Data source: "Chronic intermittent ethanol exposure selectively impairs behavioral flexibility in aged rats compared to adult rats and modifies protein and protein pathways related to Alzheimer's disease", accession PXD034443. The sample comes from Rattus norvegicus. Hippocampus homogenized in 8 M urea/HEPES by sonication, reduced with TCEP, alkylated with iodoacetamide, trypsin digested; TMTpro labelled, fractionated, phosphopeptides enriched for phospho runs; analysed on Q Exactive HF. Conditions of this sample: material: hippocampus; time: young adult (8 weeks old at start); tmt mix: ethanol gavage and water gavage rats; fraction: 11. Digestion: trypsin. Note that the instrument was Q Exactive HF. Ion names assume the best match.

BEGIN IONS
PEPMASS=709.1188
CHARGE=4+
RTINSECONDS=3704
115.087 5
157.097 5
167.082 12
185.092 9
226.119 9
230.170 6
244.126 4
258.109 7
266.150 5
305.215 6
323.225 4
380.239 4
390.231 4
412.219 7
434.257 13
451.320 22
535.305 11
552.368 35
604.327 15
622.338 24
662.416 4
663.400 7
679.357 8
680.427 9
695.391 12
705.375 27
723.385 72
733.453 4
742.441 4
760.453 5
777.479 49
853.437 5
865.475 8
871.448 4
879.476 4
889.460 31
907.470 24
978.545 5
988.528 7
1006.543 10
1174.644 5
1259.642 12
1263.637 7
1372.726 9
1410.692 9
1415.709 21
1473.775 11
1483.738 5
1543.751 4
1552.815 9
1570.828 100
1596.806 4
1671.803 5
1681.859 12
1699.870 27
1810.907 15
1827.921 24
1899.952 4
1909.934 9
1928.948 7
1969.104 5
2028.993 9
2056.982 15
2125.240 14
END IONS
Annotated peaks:
* 157.097 = int PS-CO
* 167.082 = int PS-H2O
* 185.092 = int PS
* 226.119 = int PQ
* 258.109 = int QE
* 305.215 = whole tag
* 380.239 = y4-H2O^2+
* 412.219 = int PSVQ
* 434.257 = b1
* 451.320 = y1
* 535.305 = b2
* 552.368 = y2
* 604.327 = b3-H2O
* 622.338 = b3
* 662.416 = y3-H2O
* 663.400 = y3-NH3
* 680.427 = y3
* 695.391 = a4
* 705.375 = b4-H2O
* 723.385 = b4
* 760.453 = y4-NH3
* 777.479 = y4
* 879.476 = a6
* 889.460 = b6-H2O
* 907.470 = b6
* 978.545 = a7
* 988.528 = b7-H2O
* 1006.543 = b7
* 1259.642 = y8
* 1263.637 = b9
* 1372.726 = y9
* 1473.775 = y10
* 1552.815 = y11-H2O
* 1570.828 = y11
* 1681.859 = y12-H2O
* 1699.870 = y12
* 1810.907 = y13-NH3
* 1827.921 = y13
* 1909.934 = b15-H2O
* 2028.993 = a16
* 2056.982 = b16
Sequence: [TMTpro]-ETSTPSVQEPTLTETEPQTK[TMTpro] + a sodium ion in place of a proton (+21.982 Da) (site open), 0.90
Source protein: Microtubule-associated protein 2 (Map2, P15146)
Taxon: Rattus norvegicus
Observed mass: 2832.446 Da